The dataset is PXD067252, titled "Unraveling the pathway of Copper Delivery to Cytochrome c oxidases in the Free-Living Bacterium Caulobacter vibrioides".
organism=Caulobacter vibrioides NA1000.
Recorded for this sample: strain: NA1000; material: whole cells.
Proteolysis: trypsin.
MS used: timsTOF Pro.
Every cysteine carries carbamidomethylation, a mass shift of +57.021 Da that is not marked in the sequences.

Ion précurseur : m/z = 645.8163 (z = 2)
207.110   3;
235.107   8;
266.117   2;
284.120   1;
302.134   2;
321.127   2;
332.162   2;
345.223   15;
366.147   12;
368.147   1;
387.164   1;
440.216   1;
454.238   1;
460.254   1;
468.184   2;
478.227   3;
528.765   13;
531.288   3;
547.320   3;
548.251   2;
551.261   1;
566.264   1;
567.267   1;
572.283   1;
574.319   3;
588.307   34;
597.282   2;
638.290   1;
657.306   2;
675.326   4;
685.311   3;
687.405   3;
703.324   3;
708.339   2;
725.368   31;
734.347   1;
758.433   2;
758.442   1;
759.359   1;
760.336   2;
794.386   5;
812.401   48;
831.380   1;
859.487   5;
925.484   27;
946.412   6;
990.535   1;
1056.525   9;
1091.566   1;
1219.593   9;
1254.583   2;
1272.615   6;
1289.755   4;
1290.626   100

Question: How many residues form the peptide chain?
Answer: 12 residues long.

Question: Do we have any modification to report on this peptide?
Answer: No reportable modification.

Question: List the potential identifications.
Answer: AYMLSHGADGLR (0.99)

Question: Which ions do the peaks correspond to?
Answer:
  207.11 a2
  235.11 b2
  332.16 MLS internal
  345.22 y3
  366.15 b3
  454.24 y9-H2O^2
  460.25 y4
  528.77 y10^2
  531.29 y5
  548.25 b5-H2O
  566.26 b5
  588.31 y6
  675.33 a6
  685.31 b6-H2O
  703.32 b6
  708.34 y7-NH3
  725.37 y7
  760.34 b7
  794.39 y8-H2O
  812.40 y8
  831.38 b8
  925.48 y9
  946.41 b9
  1056.53 y10
  1219.59 y11
  1290.63 precursor

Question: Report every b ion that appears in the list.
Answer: b2, b3, b5, b6, b7, b8 and b9.

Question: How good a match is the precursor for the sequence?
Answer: The calculated value is m/z 645.8166, and the resulting error is -0.5 ppm.